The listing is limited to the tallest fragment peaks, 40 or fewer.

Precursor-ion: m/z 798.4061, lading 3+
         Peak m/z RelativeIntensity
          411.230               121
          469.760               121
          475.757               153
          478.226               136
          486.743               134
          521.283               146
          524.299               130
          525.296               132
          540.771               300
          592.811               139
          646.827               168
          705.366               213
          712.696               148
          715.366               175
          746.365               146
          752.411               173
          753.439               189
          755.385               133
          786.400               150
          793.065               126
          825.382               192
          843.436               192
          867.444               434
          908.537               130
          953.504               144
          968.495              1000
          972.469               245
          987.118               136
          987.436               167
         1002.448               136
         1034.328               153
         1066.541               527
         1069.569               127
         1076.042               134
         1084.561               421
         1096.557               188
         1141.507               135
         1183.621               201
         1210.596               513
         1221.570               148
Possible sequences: {"ELDDKLEQLVNQTDDLLTYK": 0.90}
Modifications: none
Molecular formula: C104H169N25O39
Mass error: -1.9 ppm
Matched intensity: 49%
Bonds covered: 9 of 19
Protein: Tektin-1 (Tekt1, Q9DAJ2)
Protein's organism: Mus musculus
Precursor neutral mass: 2392.196 Da
Order not fixed by the main ion series: E1-L2, D3-L9, D15-L16, T18-K20
Ions assigned: y3 411.230, y4 524.299, y11-NH3++ 646.827, y6 752.411, b13-NH3++ 755.385, y7 867.444, y8 968.495, b9-H2O 1066.541, y18++ 1076.042, b9 1084.561, y9 1096.557, b10 1183.621, y10 1210.596

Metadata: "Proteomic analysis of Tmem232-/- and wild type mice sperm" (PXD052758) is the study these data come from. Taxonomy: Mus musculus. Recorded for this sample: material: sperm from caudal epididymis; time: 8 weeks old; multiplexed genotypes: Tmem232 knockout and wild type. Protease: trypsin. MS/MS acquired on timsTOF Pro. The peak lists were processed by MaxQuant, which moves fragments of known charge to their 1+ m/z.